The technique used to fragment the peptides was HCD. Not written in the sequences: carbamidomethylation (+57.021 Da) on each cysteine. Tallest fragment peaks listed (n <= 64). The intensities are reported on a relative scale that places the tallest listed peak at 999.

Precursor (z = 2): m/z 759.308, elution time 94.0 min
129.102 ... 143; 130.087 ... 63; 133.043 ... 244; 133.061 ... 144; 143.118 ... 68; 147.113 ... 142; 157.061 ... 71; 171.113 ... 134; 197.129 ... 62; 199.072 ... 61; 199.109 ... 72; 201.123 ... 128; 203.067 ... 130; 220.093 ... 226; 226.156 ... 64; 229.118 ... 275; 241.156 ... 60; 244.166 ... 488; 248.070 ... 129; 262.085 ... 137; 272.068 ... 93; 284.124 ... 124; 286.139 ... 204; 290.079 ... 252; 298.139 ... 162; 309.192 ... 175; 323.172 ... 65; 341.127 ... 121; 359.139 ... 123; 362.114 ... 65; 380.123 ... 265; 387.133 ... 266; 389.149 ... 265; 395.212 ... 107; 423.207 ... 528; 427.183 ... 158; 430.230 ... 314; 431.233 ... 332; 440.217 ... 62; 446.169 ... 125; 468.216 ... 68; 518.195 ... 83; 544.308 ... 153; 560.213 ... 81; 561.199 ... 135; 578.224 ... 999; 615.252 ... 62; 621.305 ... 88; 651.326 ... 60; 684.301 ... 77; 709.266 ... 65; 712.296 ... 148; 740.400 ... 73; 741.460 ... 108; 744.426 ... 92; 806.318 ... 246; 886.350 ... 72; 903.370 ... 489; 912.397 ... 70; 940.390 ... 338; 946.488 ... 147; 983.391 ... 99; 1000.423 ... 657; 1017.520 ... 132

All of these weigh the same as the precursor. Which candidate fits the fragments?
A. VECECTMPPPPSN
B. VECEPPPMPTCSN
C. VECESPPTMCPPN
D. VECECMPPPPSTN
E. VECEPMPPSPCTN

Selected: B, VECEPPPMPTCSN. Matched b and y ion counts: 6 for A, 13 for B, 5 for C, 5 for D and 9 for E.

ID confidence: 0.99
Peaks accounted for:
578.224	y5
1000.423	y9
423.207	int. PPPM
903.370	y8
940.390	b8
229.118	b2
387.133	int. CEP
380.123	y3
389.149	b3
290.079	int. EC
806.318	y7
133.043	imm C(cam)
220.093	y2
712.296	b6
133.061	y1
262.085	int. TC
561.199	y5-NH3
171.113	int. PT-CO
203.067	y2-NH3
248.070	int. CS
201.123	a2
446.169	int. PTCS
359.139	int. PTC
341.127	int. PTC-H2O
983.391	y9-NH3
272.068	int. EC-H2O
621.305	int. PPPMPT
518.195	b4
560.213	y5-H2O
684.301	a6
199.109	int. PT
886.350	y8-NH3
912.397	a8
709.266	y6
362.114	y3-H2O